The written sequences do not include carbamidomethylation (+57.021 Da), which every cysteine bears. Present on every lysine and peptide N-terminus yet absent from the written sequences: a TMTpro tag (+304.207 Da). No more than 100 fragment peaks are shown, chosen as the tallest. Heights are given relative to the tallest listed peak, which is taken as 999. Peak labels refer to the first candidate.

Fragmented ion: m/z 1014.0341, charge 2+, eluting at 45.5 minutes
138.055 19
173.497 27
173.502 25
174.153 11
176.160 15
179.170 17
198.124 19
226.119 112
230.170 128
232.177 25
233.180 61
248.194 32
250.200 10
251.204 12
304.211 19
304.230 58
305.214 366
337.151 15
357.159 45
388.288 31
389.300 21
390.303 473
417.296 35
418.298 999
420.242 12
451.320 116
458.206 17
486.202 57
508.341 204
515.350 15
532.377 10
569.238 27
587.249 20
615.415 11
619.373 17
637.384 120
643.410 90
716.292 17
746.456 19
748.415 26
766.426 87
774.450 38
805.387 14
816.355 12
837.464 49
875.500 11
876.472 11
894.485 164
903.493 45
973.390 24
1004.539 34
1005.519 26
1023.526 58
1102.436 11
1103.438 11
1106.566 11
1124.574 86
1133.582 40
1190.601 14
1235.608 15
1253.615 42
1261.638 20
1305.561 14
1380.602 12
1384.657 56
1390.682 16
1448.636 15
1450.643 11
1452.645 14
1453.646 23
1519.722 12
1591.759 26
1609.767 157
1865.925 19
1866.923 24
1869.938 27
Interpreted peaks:
- 451.320: y1
- 508.341: y2
- 637.384: y3
- 766.426: y4
- 837.464: y5
- 894.485: y6
- 1023.526: y7
- 1124.574: y8
- 1253.615: y9
- 1384.657: y10
- 1609.767: y12
- 805.387: y12^2
- 418.298: b1
- 515.350: b2
- 643.410: b3
- 774.450: b4
- 903.493: b5
- 1004.539: b6
- 1133.582: b7
- 1190.601: b8
- 1261.638: b9
- 1390.682: b10
- 1519.722: b11
- 619.373: y3-H2O
- 748.415: y4-H2O
- 876.472: y6-H2O
- 1106.566: y8-H2O
- 1235.608: y9-H2O
- 1591.759: y12-H2O
- 390.303: a1
- 615.415: a3
- 746.456: a4
- 875.500: a5
- 1005.519: precursor-NH3^2
- 198.124: PQ-CO internal
- 226.119: PQ internal
- 357.159: PQM internal
- 486.202: PQME internal
- 587.249: PQMET internal
- 716.292: PQMETE internal
- 305.214: tag ion
What it could be:
  LPQMETEGAEEGK - 99%
Formula: C74[13C]14H145N17[15N]4O30S; Calculated mass: 2026.0538 Da; Error: -0.1 ppm; Cleavages seen: 12 of 12; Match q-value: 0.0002; Order not fixed by the main ion series: none

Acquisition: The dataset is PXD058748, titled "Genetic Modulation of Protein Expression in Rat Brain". The sample derives from Rattus norvegicus. The sample: material: whole brain. Protein cleavage by trypsin. Fragmentation was carried out by HCD, with Orbitrap Fusion as the instrument.